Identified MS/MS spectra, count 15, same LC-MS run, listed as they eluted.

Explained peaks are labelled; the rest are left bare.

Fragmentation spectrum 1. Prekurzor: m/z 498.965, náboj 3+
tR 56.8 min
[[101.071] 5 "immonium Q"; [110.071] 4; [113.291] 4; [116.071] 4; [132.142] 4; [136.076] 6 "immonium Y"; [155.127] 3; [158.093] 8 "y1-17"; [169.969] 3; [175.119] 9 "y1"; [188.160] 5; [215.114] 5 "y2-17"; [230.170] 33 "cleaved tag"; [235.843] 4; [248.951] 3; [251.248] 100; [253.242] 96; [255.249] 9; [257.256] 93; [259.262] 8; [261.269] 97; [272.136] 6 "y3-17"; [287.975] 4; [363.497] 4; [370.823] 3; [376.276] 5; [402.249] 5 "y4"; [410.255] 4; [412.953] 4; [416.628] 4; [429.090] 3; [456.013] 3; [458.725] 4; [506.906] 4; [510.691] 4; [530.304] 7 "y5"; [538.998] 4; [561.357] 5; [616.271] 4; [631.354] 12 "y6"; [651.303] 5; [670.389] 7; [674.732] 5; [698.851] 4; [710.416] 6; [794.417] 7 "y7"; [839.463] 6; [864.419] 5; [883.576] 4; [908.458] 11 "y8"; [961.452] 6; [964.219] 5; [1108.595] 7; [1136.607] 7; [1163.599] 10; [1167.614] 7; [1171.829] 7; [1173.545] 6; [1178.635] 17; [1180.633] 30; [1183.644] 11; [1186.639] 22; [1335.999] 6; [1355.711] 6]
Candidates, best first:
1. [TMT6plex]-K[TMT6plex]NYTQLGGR | 0.90
Modified residues: a TMT 6/10/11-plex tag on the N-terminus and a TMT 6/10/11-plex tag on K1
Cleavages seen: 6 of 8
Order taken from the database: L6-G8

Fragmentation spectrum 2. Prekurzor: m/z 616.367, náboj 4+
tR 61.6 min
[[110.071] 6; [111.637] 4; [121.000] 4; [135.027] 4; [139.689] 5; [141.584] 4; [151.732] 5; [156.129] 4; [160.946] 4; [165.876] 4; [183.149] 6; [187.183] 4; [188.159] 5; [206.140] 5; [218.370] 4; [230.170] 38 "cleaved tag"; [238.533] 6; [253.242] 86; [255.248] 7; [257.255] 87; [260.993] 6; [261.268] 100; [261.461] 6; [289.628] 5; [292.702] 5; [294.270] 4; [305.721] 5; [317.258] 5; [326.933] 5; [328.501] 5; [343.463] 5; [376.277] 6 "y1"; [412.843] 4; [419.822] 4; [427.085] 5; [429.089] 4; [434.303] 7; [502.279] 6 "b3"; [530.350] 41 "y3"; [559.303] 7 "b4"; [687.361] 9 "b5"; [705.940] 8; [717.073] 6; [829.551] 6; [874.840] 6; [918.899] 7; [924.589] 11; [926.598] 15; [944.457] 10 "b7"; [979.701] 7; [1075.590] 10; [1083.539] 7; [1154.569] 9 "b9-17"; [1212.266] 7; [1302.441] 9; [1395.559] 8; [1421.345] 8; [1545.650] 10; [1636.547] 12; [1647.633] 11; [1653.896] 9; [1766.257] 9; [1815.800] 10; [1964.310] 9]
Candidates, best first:
1. [TMT6plex]-GNTGQQEARPIPPK[TMT6plex]PGK[TMT6plex] | 0.90
Modified residues: a TMT 6/10/11-plex tag on the N-terminus, a TMT 6/10/11-plex tag on K14 and a TMT 6/10/11-plex tag on K17
Cleavages seen: 6 of 16
Species: Mytilus galloprovincialis
Order taken from the database: G1-T3, Q6-E7, A8-K14, P15-G16

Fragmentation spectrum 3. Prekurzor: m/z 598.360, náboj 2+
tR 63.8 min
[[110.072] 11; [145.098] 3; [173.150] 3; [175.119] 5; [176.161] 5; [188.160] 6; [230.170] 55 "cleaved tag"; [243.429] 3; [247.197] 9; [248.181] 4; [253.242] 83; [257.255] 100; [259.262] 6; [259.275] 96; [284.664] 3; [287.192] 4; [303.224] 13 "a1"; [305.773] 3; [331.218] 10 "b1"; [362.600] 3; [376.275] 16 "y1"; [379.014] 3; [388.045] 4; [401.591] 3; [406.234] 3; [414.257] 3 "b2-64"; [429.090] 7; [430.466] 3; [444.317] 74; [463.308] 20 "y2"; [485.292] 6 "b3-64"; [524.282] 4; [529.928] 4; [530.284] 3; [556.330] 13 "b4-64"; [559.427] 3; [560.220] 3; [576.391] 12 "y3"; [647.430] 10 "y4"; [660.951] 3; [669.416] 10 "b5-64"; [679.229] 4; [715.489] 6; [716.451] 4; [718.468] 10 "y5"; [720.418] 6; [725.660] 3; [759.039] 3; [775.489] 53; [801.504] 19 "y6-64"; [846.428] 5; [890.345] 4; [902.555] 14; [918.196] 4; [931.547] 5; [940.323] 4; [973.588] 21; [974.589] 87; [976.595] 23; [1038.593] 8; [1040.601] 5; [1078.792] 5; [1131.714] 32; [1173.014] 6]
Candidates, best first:
1. [TMT6plex]-TM[Oxidation]AALSK[TMT6plex] | 0.90
Modified residues: a TMT 6/10/11-plex tag on the N-terminus, oxidation on M2 and a TMT 6/10/11-plex tag on K7
Cleavages seen: 6 of 6
Species: Mytilus galloprovincialis
Order taken from the database: none

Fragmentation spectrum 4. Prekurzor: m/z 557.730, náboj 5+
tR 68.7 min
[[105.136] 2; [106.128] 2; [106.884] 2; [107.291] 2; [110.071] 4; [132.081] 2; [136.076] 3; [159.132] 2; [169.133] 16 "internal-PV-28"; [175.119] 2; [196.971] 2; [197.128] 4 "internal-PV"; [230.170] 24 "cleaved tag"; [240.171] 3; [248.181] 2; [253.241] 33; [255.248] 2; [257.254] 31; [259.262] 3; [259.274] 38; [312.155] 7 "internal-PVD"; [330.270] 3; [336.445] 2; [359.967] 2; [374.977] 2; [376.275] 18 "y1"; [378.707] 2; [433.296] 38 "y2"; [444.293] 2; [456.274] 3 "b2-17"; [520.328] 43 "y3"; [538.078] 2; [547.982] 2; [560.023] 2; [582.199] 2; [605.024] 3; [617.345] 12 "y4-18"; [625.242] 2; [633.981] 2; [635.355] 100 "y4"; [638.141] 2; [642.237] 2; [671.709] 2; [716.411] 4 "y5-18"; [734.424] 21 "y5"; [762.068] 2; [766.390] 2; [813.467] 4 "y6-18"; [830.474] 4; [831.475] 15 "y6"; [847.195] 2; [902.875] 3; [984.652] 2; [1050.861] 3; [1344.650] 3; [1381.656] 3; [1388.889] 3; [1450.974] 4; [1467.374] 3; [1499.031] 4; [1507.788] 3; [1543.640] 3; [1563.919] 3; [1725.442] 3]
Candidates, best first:
1. [TMT6plex]-SRPK[TMT6plex]PK[TMT6plex]PDC[Carbamidomethyl]SLPVDSGK[TMT6plex] | 0.90
Modified residues: a TMT 6/10/11-plex tag on the N-terminus, a TMT 6/10/11-plex tag on K4, a TMT 6/10/11-plex tag on K6, carbamidomethylation on C9 and a TMT 6/10/11-plex tag on K17
Cleavages seen: 6 of 16
Species: Mytilus galloprovincialis
Order taken from the database: S1-L11

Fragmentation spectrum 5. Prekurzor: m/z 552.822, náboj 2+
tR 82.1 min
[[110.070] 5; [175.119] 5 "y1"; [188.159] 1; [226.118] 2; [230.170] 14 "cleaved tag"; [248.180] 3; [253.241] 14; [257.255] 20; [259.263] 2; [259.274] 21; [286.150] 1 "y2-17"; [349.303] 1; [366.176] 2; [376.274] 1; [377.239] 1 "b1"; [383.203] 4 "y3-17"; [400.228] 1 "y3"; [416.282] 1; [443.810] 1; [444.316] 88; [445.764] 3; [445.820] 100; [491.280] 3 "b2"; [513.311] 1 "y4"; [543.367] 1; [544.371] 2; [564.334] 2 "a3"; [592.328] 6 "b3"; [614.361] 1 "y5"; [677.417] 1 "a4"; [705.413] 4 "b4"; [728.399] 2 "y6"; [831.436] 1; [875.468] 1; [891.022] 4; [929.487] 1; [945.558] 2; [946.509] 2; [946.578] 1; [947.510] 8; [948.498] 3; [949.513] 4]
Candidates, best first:
1. [TMT6plex]-FNTLPQR | 0.90
Modified residues: a TMT 6/10/11-plex tag on the N-terminus
Cleavages seen: 5 of 6
Species: Mytilus galloprovincialis
Order taken from the database: P5-Q6

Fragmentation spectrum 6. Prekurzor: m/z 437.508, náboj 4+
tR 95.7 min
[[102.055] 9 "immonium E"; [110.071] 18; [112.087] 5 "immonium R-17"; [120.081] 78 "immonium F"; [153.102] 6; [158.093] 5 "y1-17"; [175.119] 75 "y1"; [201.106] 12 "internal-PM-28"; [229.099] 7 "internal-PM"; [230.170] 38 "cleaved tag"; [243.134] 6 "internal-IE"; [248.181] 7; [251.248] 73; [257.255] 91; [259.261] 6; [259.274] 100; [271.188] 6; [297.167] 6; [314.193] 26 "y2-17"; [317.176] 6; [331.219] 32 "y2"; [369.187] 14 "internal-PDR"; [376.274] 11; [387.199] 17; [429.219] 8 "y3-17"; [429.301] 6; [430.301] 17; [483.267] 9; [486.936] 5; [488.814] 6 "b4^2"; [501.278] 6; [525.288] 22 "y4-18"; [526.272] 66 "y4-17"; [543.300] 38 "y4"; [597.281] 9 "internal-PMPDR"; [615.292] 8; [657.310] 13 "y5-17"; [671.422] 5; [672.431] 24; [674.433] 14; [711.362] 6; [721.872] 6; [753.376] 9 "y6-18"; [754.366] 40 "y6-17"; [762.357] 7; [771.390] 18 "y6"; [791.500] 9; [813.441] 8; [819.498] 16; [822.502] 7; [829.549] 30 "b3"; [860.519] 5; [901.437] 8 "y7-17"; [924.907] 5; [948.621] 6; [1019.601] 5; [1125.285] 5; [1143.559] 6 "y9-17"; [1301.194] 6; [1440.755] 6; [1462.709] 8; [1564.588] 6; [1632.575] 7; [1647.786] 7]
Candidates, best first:
1. [TMT6plex]-K[TMT6plex]IEFPMPDRR | 0.99
Modified residues: a TMT 6/10/11-plex tag on the N-terminus and a TMT 6/10/11-plex tag on K1
Cleavages seen: 5 of 9
Species: Mytilus galloprovincialis
Order taken from the database: K1-E3, P5-M6, P7-D8

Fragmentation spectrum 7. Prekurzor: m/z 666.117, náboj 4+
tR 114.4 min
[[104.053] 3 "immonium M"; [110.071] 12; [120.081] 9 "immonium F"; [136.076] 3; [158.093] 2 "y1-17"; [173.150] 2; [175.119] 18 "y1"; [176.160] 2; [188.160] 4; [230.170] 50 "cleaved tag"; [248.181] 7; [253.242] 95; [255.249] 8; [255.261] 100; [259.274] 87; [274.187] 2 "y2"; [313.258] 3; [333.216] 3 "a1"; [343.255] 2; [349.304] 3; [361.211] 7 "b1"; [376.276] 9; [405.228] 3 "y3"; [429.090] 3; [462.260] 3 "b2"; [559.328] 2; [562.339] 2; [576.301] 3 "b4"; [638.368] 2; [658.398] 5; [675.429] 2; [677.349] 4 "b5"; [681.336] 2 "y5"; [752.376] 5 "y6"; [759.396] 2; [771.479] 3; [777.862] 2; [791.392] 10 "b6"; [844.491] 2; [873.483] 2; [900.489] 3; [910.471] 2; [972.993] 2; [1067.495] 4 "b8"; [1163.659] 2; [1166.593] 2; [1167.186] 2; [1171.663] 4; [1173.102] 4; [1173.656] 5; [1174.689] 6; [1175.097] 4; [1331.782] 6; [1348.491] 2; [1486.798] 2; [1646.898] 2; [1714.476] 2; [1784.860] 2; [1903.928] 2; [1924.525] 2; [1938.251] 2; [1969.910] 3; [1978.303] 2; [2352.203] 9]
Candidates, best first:
1. [TMT6plex]-MTGGTNFEQK[TMT6plex]K[TMT6plex]AFEMVR | 0.90
Modified residues: a TMT 6/10/11-plex tag on the N-terminus, a TMT 6/10/11-plex tag on K10 and a TMT 6/10/11-plex tag on K11
Cleavages seen: 11 of 16
Species: Mytilus galloprovincialis
Order taken from the database: F7-E8, Q9-K11, F13-E14

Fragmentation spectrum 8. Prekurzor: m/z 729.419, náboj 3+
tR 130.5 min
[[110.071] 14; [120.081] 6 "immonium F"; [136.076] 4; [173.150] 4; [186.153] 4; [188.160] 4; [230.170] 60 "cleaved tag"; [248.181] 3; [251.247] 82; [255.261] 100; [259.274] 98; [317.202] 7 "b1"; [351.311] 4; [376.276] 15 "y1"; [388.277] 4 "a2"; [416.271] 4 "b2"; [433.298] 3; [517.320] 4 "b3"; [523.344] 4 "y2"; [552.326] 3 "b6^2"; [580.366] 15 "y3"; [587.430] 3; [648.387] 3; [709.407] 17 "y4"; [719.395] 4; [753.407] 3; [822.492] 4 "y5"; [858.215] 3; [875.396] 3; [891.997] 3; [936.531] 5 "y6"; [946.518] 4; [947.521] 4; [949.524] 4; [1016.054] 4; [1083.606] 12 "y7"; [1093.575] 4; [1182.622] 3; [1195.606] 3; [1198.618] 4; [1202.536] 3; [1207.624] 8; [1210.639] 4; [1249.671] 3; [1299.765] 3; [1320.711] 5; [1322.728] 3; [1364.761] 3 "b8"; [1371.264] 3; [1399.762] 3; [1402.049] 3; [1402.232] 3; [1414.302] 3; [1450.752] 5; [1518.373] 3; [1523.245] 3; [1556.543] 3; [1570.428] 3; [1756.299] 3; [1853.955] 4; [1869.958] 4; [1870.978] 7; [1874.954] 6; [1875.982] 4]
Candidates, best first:
1. [TMT6plex]-SVTNK[TMT6plex]DFNIEGFK[TMT6plex] | 0.99
Modified residues: a TMT 6/10/11-plex tag on the N-terminus, a TMT 6/10/11-plex tag on K5 and a TMT 6/10/11-plex tag on K13
Cleavages seen: 10 of 12
Species: Mytilus galloprovincialis
Order taken from the database: N4-D6

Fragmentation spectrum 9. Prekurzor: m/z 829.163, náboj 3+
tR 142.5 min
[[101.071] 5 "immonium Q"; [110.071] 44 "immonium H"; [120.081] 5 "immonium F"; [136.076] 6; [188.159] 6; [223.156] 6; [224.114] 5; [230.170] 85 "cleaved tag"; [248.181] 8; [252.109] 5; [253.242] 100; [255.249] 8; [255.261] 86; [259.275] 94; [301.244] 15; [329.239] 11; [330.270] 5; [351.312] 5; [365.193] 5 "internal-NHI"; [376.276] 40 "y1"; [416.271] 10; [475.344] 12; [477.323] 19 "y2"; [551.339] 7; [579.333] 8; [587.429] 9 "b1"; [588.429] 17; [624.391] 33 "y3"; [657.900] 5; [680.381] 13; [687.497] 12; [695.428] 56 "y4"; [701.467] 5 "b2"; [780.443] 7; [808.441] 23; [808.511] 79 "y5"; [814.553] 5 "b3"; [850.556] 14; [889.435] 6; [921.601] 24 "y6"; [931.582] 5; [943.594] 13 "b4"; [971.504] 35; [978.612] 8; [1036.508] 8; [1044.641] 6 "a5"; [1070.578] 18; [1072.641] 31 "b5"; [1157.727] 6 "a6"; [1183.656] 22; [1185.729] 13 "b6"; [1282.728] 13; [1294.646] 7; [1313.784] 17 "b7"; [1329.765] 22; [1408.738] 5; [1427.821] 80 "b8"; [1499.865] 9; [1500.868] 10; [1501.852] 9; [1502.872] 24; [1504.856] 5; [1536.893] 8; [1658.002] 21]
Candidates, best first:
1. [TMT6plex]-K[TMT6plex]NIEELQNHILAFTK[TMT6plex] | 0.99
Modified residues: a TMT 6/10/11-plex tag on the N-terminus, a TMT 6/10/11-plex tag on K1 and a TMT 6/10/11-plex tag on K15
Cleavages seen: 14 of 14
Order taken from the database: none

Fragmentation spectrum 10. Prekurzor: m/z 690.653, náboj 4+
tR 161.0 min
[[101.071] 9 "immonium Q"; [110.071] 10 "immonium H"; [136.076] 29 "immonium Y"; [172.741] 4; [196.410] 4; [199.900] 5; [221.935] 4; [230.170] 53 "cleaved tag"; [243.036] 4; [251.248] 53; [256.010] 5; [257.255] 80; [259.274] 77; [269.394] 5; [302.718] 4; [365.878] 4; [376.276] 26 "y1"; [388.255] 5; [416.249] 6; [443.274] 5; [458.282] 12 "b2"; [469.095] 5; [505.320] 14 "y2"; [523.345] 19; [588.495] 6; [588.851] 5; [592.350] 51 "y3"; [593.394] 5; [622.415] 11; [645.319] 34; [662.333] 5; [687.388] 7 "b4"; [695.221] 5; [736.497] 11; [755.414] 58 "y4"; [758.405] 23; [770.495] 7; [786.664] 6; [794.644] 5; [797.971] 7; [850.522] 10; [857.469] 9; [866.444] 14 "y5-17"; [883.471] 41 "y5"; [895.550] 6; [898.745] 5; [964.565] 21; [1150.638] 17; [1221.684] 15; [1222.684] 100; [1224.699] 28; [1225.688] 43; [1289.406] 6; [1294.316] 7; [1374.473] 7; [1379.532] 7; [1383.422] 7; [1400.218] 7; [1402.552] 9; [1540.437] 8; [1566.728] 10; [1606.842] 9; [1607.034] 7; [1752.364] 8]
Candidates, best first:
1. [TMT6plex]-LDTQHK[TMT6plex]DLIAVAIQYSEK[TMT6plex] | 0.90
Modified residues: a TMT 6/10/11-plex tag on the N-terminus, a TMT 6/10/11-plex tag on K6 and a TMT 6/10/11-plex tag on K18
Cleavages seen: 7 of 17
Species: Mytilus galloprovincialis
Order taken from the database: L1-D2, T3-Q4, H5-I13

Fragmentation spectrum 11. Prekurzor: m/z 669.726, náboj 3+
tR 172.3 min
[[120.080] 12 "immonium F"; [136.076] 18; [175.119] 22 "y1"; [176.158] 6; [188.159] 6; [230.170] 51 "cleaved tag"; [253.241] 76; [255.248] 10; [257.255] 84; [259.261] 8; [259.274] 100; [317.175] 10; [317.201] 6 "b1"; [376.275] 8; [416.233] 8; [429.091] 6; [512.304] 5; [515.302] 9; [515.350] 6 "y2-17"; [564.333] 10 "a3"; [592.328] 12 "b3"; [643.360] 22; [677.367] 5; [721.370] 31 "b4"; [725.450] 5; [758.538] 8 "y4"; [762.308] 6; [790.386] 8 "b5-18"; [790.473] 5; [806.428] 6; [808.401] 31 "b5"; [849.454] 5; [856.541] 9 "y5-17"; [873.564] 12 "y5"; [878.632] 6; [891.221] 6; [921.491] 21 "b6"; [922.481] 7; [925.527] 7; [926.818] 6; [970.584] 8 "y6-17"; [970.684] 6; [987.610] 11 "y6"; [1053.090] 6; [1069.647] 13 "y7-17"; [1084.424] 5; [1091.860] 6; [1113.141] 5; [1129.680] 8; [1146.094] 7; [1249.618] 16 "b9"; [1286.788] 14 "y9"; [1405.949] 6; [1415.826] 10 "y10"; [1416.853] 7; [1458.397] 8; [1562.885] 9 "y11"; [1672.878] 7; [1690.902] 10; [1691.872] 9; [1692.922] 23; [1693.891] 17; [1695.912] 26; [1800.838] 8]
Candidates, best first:
1. [TMT6plex]-SQFESIVNDLIK[TMT6plex]R | 0.99
Modified residues: a TMT 6/10/11-plex tag on the N-terminus and a TMT 6/10/11-plex tag on K12
Cleavages seen: 10 of 12
Species: Mytilus galloprovincialis
Order taken from the database: L10-K12

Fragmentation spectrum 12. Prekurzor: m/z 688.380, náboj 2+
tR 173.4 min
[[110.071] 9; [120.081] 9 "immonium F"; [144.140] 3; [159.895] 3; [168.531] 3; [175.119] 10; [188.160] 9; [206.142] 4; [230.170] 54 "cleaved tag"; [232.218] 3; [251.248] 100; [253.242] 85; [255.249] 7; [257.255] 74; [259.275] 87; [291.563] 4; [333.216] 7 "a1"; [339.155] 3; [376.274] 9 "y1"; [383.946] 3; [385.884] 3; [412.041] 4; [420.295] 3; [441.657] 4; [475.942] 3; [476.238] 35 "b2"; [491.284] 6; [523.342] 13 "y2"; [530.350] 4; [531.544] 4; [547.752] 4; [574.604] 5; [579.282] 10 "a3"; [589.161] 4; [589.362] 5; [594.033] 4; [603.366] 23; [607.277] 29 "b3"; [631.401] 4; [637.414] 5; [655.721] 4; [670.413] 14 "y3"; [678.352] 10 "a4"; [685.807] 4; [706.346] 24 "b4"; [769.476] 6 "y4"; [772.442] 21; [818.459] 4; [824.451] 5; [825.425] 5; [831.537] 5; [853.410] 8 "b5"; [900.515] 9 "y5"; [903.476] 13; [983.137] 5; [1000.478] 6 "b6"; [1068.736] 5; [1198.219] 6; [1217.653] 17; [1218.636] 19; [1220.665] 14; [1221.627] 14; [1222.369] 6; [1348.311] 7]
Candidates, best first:
1. [TMT6plex]-MDMVFFK[TMT6plex] | 0.99
Modified residues: a TMT 6/10/11-plex tag on the N-terminus and a TMT 6/10/11-plex tag on K7
Cleavages seen: 5 of 6
Species: Mytilus galloprovincialis
Order taken from the database: M1-D2

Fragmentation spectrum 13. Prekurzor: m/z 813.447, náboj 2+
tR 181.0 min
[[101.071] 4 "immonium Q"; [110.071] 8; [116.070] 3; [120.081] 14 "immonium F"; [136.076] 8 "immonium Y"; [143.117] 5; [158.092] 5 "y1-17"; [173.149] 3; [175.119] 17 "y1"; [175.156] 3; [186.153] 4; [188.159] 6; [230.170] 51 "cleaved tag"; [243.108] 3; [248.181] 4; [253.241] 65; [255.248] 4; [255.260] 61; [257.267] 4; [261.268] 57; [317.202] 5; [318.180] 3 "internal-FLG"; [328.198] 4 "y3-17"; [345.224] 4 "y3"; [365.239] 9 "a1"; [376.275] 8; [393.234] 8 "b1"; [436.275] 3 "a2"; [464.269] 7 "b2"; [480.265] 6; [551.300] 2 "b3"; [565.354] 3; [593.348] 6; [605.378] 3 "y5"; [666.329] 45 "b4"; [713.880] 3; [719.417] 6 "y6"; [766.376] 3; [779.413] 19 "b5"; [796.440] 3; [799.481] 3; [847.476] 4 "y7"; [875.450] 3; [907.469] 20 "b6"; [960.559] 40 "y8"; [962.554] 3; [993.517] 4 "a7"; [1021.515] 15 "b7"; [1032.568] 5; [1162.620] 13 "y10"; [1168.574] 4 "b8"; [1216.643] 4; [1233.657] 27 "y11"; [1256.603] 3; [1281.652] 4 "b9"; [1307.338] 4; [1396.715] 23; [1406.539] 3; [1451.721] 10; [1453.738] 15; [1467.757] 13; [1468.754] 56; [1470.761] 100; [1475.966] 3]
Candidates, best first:
1. [TMT6plex]-YASDLQNFLGIR | 0.99
Modified residues: a TMT 6/10/11-plex tag on the N-terminus
Cleavages seen: 10 of 11
Order taken from the database: G10-I11

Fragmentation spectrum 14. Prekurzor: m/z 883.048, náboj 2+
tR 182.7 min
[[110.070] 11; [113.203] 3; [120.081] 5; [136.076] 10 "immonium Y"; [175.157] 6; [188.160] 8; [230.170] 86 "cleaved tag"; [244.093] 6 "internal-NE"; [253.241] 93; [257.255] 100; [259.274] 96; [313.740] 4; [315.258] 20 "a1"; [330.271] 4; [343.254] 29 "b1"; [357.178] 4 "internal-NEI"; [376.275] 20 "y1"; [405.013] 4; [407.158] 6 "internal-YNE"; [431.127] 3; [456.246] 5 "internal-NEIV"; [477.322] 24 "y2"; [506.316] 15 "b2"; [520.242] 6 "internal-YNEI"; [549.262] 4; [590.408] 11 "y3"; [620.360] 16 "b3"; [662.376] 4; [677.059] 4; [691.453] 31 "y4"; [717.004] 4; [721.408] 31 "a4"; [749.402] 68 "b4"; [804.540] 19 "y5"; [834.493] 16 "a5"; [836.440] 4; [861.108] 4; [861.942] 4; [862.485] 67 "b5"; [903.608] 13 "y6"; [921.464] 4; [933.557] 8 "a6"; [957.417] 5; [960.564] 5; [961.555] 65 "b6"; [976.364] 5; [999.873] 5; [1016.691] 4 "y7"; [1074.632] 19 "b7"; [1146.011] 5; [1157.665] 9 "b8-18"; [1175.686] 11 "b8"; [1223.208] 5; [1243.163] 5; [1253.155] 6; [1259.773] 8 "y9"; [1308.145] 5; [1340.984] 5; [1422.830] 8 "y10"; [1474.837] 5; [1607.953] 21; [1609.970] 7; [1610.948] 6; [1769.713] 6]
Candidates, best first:
1. [TMT6plex]-LYNEIVITITK[TMT6plex] | 0.99
Modified residues: a TMT 6/10/11-plex tag on the N-terminus and a TMT 6/10/11-plex tag on K11
Cleavages seen: 10 of 10
Species: Mytilus galloprovincialis
Order taken from the database: none

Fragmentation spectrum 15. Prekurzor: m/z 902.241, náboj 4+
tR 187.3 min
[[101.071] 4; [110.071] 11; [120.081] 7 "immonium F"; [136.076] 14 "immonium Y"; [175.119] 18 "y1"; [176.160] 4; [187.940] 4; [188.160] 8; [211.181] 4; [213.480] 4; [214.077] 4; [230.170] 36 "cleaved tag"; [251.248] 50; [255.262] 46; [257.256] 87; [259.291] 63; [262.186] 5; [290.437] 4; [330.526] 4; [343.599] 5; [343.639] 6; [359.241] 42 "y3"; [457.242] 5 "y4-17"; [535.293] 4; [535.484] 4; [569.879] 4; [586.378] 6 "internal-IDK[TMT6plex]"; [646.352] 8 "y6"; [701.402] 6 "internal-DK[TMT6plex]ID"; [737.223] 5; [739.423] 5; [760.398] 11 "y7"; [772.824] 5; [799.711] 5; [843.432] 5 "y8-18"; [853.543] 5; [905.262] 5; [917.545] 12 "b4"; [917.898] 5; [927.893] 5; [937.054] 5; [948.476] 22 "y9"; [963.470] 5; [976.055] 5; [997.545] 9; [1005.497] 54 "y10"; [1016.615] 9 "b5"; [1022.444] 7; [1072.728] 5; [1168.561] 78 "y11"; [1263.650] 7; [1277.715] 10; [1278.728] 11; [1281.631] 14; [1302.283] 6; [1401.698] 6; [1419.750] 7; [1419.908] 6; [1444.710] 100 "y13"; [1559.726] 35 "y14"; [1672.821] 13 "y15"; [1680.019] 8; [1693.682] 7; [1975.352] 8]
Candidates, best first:
1. [TMT6plex]-TK[TMT6plex]NDVFNAIDK[TMT6plex]IDYIYGSTNTADAIR | 0.99
Modified residues: a TMT 6/10/11-plex tag on the N-terminus, a TMT 6/10/11-plex tag on K2 and a TMT 6/10/11-plex tag on K11
Cleavages seen: 12 of 25
Species: Mytilus galloprovincialis
Order taken from the database: T1-D4, F6-K11, Y14-I15, S18-T19, T21-D23, A24-I25

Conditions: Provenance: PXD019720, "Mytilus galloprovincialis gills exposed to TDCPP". Sampled organism(s): Mytilus galloprovincialis. Experimental condition: run type: fraction series; material: gills; mixed conditions: control, solvent control (acetone) and TDCPP 10 µg/L at 7 and 28 days; extract: high pH reversed-phase peptide fraction; fraction: fraction 7. For digestion, trypsin was used. The instrument used was LTQ Orbitrap Elite.